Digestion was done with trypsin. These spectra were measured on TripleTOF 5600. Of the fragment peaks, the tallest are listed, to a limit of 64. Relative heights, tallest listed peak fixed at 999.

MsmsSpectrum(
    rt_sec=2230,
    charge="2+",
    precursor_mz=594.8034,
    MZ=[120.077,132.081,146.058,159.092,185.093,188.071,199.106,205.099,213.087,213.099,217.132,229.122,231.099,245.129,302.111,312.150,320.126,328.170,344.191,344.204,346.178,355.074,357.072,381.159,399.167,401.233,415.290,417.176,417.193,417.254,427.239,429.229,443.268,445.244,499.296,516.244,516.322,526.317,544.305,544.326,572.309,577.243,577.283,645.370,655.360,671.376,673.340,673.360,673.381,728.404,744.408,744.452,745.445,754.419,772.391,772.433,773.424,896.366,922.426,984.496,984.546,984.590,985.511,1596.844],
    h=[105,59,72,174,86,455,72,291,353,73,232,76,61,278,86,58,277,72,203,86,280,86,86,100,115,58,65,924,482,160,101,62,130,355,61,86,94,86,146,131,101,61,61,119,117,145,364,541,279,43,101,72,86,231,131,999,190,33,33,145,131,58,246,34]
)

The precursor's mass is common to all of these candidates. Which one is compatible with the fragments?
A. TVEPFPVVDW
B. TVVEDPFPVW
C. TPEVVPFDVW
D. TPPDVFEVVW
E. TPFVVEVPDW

Answer: E
Matched fragment ions of the b and y series: 3 for A, 3 for B, 3 for C, 3 for D and 11 for E.

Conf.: almost certain
Ions assigned:
ion	m/z
immonium W	159.092
int. PD-CO	185.093
b2	199.106
y1	205.099
int. PD	213.087
int. PF-CO	217.132
int. PF	245.129
y2-H2O	302.111
y2	320.126
b3-H2O	328.170
b3	346.178
y3-H2O	399.167
y3	417.176
b4-H2O	427.239
int. PFVV	443.268
b4	445.244
y4	516.244
b5	544.305
int. PFVVE	572.309
int. PFVVEV	671.376
b6	673.360
b7-H2O	754.419
b7	772.433
b9	984.496